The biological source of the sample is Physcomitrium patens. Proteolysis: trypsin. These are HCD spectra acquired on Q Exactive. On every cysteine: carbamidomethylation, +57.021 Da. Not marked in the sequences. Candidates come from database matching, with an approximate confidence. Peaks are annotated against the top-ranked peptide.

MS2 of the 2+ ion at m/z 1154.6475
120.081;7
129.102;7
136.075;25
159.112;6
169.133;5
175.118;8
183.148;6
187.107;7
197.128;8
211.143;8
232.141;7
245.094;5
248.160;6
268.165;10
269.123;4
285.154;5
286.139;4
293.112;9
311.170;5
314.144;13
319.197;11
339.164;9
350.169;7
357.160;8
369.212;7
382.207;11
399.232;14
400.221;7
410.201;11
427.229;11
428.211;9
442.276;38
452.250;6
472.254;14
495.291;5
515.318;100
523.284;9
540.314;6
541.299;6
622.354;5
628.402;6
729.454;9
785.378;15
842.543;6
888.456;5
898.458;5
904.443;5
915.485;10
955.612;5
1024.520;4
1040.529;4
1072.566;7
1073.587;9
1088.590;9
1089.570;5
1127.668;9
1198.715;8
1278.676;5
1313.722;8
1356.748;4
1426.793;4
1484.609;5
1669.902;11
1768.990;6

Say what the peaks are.
y2+ (248.160) | y3+ (319.197) | y5+ (515.318) | y6+ (628.402) | y7+ (729.454) | y8+ (842.543) | y9+ (955.612) | y11+ (1127.668) | y12+ (1198.715) | y13+ (1313.722) | y14+ (1426.793) | y17+ (1669.902) | y18+ (1768.990) | b4+ (314.144) | b5+ (427.229) | b6+ (540.314) | y1-H2O+ (129.102) | b5-NH3+ (410.201) | b6-NH3+ (523.284) | b7-NH3+ (622.354) | a5+ (399.232) | int PVA (268.165) | int NGI (285.154) | int GDI (286.139) | int PVAT (369.212)

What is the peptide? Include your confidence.
  AANGIIVGDALDAGDIITIPVATK: 0.99